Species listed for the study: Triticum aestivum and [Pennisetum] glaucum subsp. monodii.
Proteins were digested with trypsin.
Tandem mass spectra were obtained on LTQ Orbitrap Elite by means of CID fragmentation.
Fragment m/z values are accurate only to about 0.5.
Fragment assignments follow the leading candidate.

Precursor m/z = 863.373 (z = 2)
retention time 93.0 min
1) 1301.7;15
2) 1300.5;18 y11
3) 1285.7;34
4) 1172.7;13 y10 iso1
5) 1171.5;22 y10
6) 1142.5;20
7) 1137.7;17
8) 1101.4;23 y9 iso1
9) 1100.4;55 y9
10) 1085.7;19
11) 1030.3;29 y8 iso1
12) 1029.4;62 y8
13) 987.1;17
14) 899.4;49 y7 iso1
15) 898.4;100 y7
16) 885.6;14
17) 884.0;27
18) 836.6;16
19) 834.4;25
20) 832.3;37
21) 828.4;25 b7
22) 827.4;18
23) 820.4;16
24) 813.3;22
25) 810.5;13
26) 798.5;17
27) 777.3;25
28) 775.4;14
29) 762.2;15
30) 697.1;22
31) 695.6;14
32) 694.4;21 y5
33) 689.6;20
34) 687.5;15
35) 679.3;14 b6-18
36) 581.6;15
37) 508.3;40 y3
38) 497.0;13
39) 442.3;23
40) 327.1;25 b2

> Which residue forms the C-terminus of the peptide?
Arginine [R].

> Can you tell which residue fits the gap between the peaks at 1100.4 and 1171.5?
Difference 71.1, in line with alanine (A) (residue mass 71.0).

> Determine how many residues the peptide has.
14 residues in total.

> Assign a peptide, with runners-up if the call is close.
YYVEAAMGM[+15.9949]ADWFR 0.99

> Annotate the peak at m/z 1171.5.
The peak at m/z 1171.5 belongs to y10, i.e. the last 10 residues (AAMGMADWFR), charge 1+.